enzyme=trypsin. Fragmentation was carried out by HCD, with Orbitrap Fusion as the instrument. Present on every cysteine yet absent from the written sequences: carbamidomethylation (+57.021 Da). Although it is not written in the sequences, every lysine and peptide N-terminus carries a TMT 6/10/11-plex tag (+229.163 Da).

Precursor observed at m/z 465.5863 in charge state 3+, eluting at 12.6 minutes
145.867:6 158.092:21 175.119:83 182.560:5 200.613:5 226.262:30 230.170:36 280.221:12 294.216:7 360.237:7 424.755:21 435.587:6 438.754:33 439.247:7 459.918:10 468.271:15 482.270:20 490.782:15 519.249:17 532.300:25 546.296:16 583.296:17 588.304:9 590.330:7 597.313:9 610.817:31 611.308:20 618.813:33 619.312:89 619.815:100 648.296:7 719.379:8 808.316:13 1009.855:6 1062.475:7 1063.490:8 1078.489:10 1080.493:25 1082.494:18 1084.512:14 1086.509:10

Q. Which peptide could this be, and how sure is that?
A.
1) KCESQER	very strong, 99%

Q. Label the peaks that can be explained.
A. 175.119 y(1) | 519.249 y(4) | 648.296 y(5) | 808.316 y(6) | 294.216 b(1)++ | 438.754 b(3)++ | 482.270 b(4)++ | 546.296 b(5)++ | 610.817 b(6)++ | 158.092 y(1)-NH3 | 459.918 prec-NH3+++ | 230.170 whole tag

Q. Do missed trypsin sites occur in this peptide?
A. It contains 1, located after K1.

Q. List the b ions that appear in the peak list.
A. b1, b3, b4, b5 and b6.

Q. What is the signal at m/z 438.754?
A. Identity of m/z 438.754: b(3)++ - the first 3 residues (KCE), charge 2+.